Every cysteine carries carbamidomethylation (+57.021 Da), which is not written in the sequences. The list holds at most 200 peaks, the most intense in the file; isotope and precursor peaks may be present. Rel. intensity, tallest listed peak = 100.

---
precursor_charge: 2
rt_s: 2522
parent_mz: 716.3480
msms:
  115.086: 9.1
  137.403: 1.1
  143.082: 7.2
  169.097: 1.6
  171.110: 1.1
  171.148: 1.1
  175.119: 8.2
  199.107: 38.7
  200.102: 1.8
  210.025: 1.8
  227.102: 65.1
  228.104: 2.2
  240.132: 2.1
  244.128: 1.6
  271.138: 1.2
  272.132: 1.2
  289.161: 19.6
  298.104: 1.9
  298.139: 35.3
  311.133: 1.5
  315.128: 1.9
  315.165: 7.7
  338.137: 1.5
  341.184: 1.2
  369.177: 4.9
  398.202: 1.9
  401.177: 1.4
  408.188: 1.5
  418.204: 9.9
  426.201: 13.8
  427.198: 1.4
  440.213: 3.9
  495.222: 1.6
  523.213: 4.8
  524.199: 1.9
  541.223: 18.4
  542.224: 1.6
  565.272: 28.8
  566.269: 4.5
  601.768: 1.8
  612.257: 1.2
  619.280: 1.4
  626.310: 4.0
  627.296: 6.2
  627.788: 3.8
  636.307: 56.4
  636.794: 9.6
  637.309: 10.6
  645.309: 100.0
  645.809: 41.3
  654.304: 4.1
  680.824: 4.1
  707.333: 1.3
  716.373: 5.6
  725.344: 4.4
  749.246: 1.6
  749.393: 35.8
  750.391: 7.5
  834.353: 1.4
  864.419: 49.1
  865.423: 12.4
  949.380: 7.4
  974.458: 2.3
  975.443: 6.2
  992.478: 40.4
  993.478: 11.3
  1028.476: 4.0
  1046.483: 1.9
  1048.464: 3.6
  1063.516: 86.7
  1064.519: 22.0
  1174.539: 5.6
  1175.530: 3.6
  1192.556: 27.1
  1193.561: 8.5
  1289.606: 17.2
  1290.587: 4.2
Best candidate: AAPEAQDLAFENR (99%)
Modified residues: none
Chemical formula: C61H94N18O22
Precursor error: +1.7 ppm
From protein: S-adenosyl methyltransferase (RAM_46360, A0A9R0P7N4)
Taxon: Amycolatopsis mediterranei
Residues whose order the peaks leave open: none
Peak labels: 115.09 [a2], 143.08 [b2], 169.10 [internal-AP], 175.12 [y1], 199.11 [internal-PE-CO], 200.10 [internal-AQ], 227.10 [internal-PE], 228.10 [internal-PE M+1], 240.13 [b3], 272.13 [y2-NH3], 289.16 [y2], 298.14 [internal-APE], 315.13 [internal-AQD], 341.18 [a4], 369.18 [b4], 401.18 [y3-NH3], 418.20 [y3], 426.20 [internal-PEAQ], 440.21 [b5], 541.22 [internal-PEAQD], 542.22 [internal-PEAQD M+1], 565.27 [y4], 619.28 [y5-NH3], 636.31 [y5], 636.79 [y11-NH3++], 637.31 [y5 M+1], 645.31 [y11++], 645.81 [y11++ M+1], 654.30 [internal-PEAQDL], 680.82 [y12++], 749.39 [y6], 750.39 [y6 M+1], 864.42 [y7], 865.42 [y7 M+1], 974.46 [y8-H2O], 975.44 [y8-NH3], 992.48 [y8], 993.48 [y8 M+1], 1046.48 [y9-NH3], 1063.52 [y9], 1064.52 [y9 M+1], 1174.54 [y10-H2O], 1192.56 [y10], 1193.56 [y10 M+1], 1289.61 [y11]

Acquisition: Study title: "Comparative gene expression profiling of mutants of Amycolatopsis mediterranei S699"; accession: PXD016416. The analysed material came from Amycolatopsis mediterranei S699. The sample: material: cells. For digestion, trypsin was used. Mass spectrometer used: Q Exactive.